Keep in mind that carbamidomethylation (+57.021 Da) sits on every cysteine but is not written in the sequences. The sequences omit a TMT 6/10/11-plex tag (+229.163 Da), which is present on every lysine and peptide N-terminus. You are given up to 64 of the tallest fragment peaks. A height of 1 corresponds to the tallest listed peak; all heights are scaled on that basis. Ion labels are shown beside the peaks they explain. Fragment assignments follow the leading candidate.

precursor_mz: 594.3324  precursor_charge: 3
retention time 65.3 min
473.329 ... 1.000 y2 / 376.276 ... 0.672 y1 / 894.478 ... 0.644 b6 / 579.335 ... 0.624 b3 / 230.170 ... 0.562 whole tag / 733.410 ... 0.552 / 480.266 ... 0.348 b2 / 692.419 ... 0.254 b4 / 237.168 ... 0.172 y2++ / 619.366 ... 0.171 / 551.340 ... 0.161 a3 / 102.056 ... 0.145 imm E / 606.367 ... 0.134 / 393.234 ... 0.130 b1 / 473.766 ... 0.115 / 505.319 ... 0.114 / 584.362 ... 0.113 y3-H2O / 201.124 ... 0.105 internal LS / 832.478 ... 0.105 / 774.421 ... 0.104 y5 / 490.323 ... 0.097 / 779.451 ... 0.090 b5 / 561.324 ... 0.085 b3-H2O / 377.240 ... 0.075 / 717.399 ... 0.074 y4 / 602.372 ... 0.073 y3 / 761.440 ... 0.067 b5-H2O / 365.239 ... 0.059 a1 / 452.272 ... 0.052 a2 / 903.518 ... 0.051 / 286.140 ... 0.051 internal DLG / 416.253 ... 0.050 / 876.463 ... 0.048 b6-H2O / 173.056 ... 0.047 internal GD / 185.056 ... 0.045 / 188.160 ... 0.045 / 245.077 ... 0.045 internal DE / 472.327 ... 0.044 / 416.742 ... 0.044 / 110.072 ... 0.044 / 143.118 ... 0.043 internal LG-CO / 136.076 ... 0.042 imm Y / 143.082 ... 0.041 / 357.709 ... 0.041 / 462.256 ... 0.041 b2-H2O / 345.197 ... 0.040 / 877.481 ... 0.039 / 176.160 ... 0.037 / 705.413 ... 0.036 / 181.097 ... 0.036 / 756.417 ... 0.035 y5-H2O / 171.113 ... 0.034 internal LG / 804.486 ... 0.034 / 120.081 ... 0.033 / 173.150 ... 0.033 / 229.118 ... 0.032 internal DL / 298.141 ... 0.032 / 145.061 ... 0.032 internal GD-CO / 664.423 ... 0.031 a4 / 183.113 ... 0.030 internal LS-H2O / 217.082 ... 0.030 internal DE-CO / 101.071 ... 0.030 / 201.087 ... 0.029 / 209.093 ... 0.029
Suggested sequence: YSVLSDLGDEPK, probability 0.99
PTMs: only the fixed ones | Molecular formula: C74[13C]8H131N15[15N]2O26 | Calculated monoisotopic mass: 1779.9660 Da | Backbone bonds with an ion: 11 of 11 | Protein match: Cardiomyopathy-associated protein 5 (Cmya5, Q70KF4) | Location: 1415-1426 | Organism: Mus musculus | Order taken from the database: none

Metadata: Material from Mus musculus was analysed. Experimental condition: material: skeletal muscle. Proteins were digested with trypsin. The mass spectrometer used for acquisition was Q Exactive HF.